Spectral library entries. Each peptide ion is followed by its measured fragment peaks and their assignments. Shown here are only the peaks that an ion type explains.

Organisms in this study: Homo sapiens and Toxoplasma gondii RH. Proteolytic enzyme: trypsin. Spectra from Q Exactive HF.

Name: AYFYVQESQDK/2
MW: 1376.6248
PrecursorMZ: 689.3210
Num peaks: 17
120.081 7 immonium F
136.076 13 immonium Y
207.113 20 a2
235.108 15 b2
262.140 5 y2
357.176 2 internal VQE
373.174 3 y3-NH3
382.176 13 b3
410.210 3 internal FYV
477.231 26 y4
588.263 15 y5-H2O
606.275 22 y5
717.308 43 y6-NH3
734.333 42 y6
833.404 100 y7
996.462 78 y8
1143.536 61 y9
Confidence in the match: 0.99

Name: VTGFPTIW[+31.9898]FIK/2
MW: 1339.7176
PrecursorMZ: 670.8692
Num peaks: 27
120.081 4 immonium F
147.113 1 y1
173.129 4 a2
183.113 2 b2-H2O
201.124 4 b2
215.139 1 internal TI
240.135 9 b3-H2O
258.145 2 b3
332.162 2 internal IW[+31.9898]
366.143 2 internal W[+31.9898]F
407.265 1 y3
433.209 2 internal TIW[+31.9898]
468.762 7 y7++
479.232 4 internal IW[+31.9898]F
502.263 1 b5
530.263 12 internal PTIW[+31.9898]
580.281 2 internal TIW[+31.9898]F
608.309 8 y4-NH3
625.337 9 y4
677.332 16 internal PTIW[+31.9898]F
738.420 10 y5
790.411 8 internal PTIW[+31.9898]FI
839.469 17 y6
918.510 6 y7-H2O
936.521 100 y7
1140.615 22 y9
1241.665 7 y10
Confidence in the match: 0.90